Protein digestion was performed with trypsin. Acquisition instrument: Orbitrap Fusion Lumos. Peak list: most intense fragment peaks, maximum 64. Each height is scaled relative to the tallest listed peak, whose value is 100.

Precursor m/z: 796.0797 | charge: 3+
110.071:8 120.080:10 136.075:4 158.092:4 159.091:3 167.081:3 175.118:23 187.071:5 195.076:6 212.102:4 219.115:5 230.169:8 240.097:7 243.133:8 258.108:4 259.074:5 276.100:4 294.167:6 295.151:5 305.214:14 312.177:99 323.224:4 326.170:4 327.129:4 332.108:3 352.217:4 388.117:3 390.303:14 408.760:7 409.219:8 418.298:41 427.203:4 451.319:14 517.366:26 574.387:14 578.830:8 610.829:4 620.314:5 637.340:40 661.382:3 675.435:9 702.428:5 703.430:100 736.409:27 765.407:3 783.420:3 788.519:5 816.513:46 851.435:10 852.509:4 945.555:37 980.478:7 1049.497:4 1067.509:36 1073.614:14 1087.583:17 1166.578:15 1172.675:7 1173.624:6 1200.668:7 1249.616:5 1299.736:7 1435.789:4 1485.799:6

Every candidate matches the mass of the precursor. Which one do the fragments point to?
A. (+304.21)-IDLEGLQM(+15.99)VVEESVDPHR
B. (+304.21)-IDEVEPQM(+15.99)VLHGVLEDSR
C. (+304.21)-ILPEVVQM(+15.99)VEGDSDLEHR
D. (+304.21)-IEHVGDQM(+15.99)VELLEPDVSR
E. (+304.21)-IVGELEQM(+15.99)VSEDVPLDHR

Option E, (+304.21)-IVGELEQM(+15.99)VSEDVPLDHR. The matched b and y ions number 7 for A, 2 for B, 3 for C, 2 for D and 16 for E.

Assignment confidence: 0.99
Matched peaks: y1 = 175.118, y2 = 312.177, y3 = 427.203, y5 = 637.340, y6 = 736.409, y7 = 851.435, y8 = 980.478, y9 = 1067.509, y10 = 1166.578, b1 = 418.298, b2 = 517.366, b3 = 574.387, b4 = 703.430, b5 = 816.513, b6 = 945.555, b7 = 1073.614, y1-NH3 = 158.092, y2-H2O = 294.167, y2-NH3 = 295.151, y5-NH3 = 620.314, y9-H2O = 1049.497, y11-CH4SO = 1249.616, a1 = 390.303, a4 = 675.435, a5 = 788.519, internal-GE = 187.071, internal-EQ-H2O = 240.097, internal-EL = 243.133, internal-EQ = 258.108, internal-QM(+15.99) = 276.100, internal-PLD = 326.170, internal-SED = 332.108, immonium H = 110.071, intact tag = 305.214